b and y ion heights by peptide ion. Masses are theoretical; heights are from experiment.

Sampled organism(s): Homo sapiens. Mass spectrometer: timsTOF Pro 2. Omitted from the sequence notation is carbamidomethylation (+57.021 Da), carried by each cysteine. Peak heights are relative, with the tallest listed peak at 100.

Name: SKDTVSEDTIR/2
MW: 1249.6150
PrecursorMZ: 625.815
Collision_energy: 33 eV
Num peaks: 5
720.352 100 y6
819.421 91 y7
862.379 46 b8
920.468 83 y8
1035.495 36 y9

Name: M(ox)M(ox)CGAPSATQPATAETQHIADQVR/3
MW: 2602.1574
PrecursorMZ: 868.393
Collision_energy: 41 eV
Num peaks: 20
402.246 49 y3
455.109 59 b3
512.130 40 b4
517.273 48 y4
588.310 73 y5
701.394 31 y6
768.892 39 y14++
832.921 58 y15++
838.453 41 y7
883.445 44 y16++
918.964 49 y17++
962.480 52 y18++
966.512 50 y8
1011.006 100 y19++
1046.525 63 y20++
1067.559 36 y9
1075.035 49 y21++
1196.602 36 y10
1536.776 52 y14
1664.835 31 y15

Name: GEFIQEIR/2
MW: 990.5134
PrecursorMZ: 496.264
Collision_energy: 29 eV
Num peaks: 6
288.203 58 y2
334.140 69 b3
417.246 48 y3
545.304 97 y4
658.388 100 y5
805.457 87 y6

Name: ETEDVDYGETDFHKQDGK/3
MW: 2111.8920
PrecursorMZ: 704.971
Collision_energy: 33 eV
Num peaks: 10
319.161 55 y3
475.167 54 b4
574.235 54 b5
631.294 61 y11++
712.374 29 y6
712.826 62 y12++
770.339 100 y13++
819.873 77 y14++
941.908 80 y16++
1424.644 35 y12

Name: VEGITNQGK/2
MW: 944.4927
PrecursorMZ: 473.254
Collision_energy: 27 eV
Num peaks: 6
229.118 52 b2
446.236 45 y4
547.283 100 y5
660.367 88 y6
717.389 86 y7
846.432 60 y8

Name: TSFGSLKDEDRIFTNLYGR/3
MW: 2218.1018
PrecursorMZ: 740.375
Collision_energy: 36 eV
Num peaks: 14
393.177 63 b4
618.796 57 b11++
627.833 89 y10++
675.338 61 b12++
692.354 94 y11++
723.378 41 y6
749.868 57 y12++
813.915 100 y13++
836.415 36 b8
913.973 62 y15++
942.484 86 y16++
983.531 32 y8
1016.018 82 y17++
1080.484 48 b10

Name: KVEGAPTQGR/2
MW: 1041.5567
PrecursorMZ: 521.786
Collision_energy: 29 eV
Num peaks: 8
485.272 55 b5
558.299 21 y5
629.337 40 y6
683.372 51 b7
686.358 100 y7
811.431 35 b8
815.401 96 y8
914.469 53 y9

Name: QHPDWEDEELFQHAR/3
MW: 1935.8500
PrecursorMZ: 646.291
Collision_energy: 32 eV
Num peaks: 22
246.156 45 y2
266.125 81 b2
383.215 55 y3
386.217 69 y6++
478.204 25 b4
511.274 79 y4
572.773 100 y9++
640.265 80 b10++
658.342 51 y5
730.334 85 y11++
771.426 32 y6
793.326 68 b6
836.374 58 y13++
900.469 23 y7
908.353 93 b7
1029.511 42 y8
1037.396 18 b8
1144.538 29 y9
1166.438 42 b9
1426.591 46 b11
1459.660 60 y11
1574.687 10 y12

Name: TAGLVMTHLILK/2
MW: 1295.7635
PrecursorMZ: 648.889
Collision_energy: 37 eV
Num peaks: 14
230.114 27 b3
343.198 34 b4
486.365 66 y4
573.307 40 b6
623.424 25 y5
674.354 32 b7
724.472 100 y6
855.512 32 y7
924.497 33 b9
954.581 47 y8
1037.581 34 b10
1067.665 24 y9
1124.686 24 y10
1150.665 22 b11

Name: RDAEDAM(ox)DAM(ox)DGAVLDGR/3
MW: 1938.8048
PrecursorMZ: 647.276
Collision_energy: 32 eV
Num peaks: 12
460.251 88 y4
559.320 85 y5
587.242 51 b5
630.357 32 y6
655.735 95 b12++
658.279 73 b6
677.292 34 y13++
687.378 76 y7
802.405 100 y8
805.315 73 b7
991.379 8 b9
1381.500 30 b13

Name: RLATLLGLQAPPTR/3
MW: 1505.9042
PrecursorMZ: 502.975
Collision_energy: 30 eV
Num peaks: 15
363.237 33 b7++
373.219 17 y3
442.277 36 b4
470.272 49 y4
541.309 34 y5
555.361 51 b5
668.445 22 b6
669.368 19 y6
725.467 100 b7
782.452 20 y7
838.551 33 b8
839.473 27 y8
952.557 13 y9
966.609 13 b9
1037.647 15 b10

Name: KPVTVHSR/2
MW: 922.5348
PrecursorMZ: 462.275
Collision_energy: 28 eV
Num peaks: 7
226.155 80 b2
325.223 20 b3
399.210 45 y3
525.340 47 b5
599.326 55 y5
698.394 52 y6
795.447 100 y7

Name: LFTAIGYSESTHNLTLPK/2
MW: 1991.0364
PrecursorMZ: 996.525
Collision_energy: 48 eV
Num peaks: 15
261.160 82 b2
357.250 53 y3
362.207 83 b3
433.245 70 b4
458.297 64 y4
546.329 44 b5
766.413 91 b7
822.483 30 y7
923.531 100 y8
1010.563 29 y9
1226.638 18 y11
1307.627 68 b12
1389.701 66 y12
1446.722 55 y13
1559.806 45 y14

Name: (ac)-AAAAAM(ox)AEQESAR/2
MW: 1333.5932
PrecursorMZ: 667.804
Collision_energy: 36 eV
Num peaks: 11
256.129 43 b3
327.166 84 b4
398.203 54 b5
462.231 57 y4
590.289 96 y5
719.332 52 y6
790.369 100 y7
937.404 84 y8
1008.441 57 y9
1079.479 70 y10
1150.516 38 y11